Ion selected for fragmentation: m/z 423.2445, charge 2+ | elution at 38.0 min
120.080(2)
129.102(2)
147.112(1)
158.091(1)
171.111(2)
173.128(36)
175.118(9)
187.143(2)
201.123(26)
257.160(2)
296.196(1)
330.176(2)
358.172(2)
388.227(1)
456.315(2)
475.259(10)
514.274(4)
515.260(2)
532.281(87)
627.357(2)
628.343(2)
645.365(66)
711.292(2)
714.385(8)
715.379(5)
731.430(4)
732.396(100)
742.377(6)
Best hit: ISIGSNVR (confident)
Modified residues: none
Molecular formula: C35H64N12O12
Precursor error: -2.6 ppm
Matched intensity: 93%
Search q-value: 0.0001
Organism: Vibrio cholerae
Fragment annotation:
| m/z | ion |
|---|---|
| 732.396 | y7 |
| 532.281 | y5 |
| 645.365 | y6 |
| 173.128 | a2 |
| 201.123 | b2 |
| 475.259 | y4 |
| 175.118 | y1 |
| 714.385 | y7-18 |
| 514.274 | y5-18 |
| 358.172 | int. GSNV |
| 628.343 | y6-17 |
| 515.260 | y5-17 |
| 627.357 | y6-18 |
| 257.160 | y2-17 |
| 171.111 | int. IG |
| 388.227 | y3 |
| 296.196 | b3-18 |
| 158.091 | y1-17 |

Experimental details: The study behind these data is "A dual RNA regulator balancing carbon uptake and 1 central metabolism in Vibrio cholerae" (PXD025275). organism=Vibrio cholerae O1 biovar El Tor str. N16961. Recorded for this sample: material: cell lysate immunoprecipitate; genotype: wild type with SPA-tagged vcdP over-expression plasmid; treatment: anti-FLAG pull-down; medium: LB; time: mid-log phase. Enzyme: trypsin. Data were collected with HCD fragmentation on Q Exactive Plus.